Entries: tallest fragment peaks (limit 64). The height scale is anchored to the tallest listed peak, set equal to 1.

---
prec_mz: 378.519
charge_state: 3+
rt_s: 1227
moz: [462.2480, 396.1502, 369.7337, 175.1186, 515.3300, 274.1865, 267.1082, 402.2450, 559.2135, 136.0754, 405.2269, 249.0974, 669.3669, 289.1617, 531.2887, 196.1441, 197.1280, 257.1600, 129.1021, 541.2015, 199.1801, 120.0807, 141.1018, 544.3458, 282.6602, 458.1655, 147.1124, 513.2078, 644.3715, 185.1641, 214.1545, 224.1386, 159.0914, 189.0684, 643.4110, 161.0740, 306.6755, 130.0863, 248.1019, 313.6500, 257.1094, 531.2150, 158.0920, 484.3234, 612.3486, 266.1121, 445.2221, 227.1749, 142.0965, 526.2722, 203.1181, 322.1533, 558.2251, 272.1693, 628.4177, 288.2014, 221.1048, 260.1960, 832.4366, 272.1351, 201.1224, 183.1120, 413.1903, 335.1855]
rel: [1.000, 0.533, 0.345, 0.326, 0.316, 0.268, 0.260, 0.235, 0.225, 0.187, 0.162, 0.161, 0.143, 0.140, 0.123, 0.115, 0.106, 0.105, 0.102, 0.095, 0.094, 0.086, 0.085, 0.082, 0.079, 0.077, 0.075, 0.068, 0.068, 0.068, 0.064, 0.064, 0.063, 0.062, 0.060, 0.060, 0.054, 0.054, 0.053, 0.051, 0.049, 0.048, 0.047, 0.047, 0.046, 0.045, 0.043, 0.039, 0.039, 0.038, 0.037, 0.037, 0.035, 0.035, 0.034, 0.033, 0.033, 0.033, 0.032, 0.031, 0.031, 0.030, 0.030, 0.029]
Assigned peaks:
y1 +R: 175.1186
y2 +V: 274.1865
y3 +M: 405.2269
y3^2: 203.1181
y4 +G: 462.2480
b2 +EH: 267.1082
b3 +E: 396.1502
b4 +Y: 559.2135
y1-17: 158.0920
y2-17: 257.1600
y4-17: 445.2221
b2-18: 249.0974
b4-18: 541.2015
a4: 531.2150
int GM-28: 161.0740
int GM: 189.0684
immonium Y: 136.0754
What it could be:
#1 EHEYIGMVR (prob. 0.99)
Calculated mass: 1132.5335 Da
Intensity explained: 50%
Protein: Geranylgeranyl diphosphate reductase, chloroplastic (CHLP, Q9CA67)
Protein's organism: Arabidopsis thaliana
Stretches of unproven order: E1-H2

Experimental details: Taxon: Arabidopsis thaliana. Sample details: strain: Col-0; genotype: wild type; material: thylakoid stroma lamellae fraction. The proteins underwent trypsin digestion. The peptide ions were fragmented by HCD; the mass spectrometer was Q Exactive.